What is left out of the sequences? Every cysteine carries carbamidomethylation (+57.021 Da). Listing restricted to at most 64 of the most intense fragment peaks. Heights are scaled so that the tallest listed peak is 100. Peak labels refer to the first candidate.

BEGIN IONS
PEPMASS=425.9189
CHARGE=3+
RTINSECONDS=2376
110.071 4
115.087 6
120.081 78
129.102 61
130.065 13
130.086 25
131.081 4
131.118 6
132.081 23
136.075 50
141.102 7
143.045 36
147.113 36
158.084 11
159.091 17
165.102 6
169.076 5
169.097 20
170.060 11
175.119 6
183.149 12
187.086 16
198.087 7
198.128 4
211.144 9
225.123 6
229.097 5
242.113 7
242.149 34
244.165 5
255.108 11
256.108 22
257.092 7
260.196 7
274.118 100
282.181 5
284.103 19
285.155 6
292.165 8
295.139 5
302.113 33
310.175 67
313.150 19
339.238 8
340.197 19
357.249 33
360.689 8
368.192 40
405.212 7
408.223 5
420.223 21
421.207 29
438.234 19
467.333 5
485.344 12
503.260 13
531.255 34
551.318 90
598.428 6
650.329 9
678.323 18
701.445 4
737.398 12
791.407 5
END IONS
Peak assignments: 147.113 (y1); 260.196 (y2); 357.249 (y3); 485.344 (y4); 598.428 (y5); 198.087 (b2); 255.108 (b3); 368.192 (b4); 531.255 (b5); 678.323 (b6); 791.407 (b7); 129.102 (y1-H2O); 130.086 (y1-NH3); 339.238 (y3-H2O); 467.333 (y4-H2O); 340.197 (a4); 503.260 (a5); 650.329 (a6); 120.081 (imm(F)); 136.075 (imm(Y))
Suggested sequence: QS[Dehydrated]GLYFIKPLK
Conf.: toss-up

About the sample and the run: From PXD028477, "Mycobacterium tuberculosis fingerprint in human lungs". The study's record names Homo sapiens and Mycobacterium tuberculosis H37Rv. EBC lyophilised; 35 µg protein in 5% SDS, TCEP/chloroacetamide, S-Trap trypsin digestion; nanoLC C18 50 cm, 60 min gradient, Q Exactive HF-X DDA top12 HCD; Mascot search against human and M. tuberculosis H37Rv. Sample details: material: exhaled breath condensate; extract: total protein, trypsin digest. Cleaved with trypsin. Run on Q Exactive HF-X.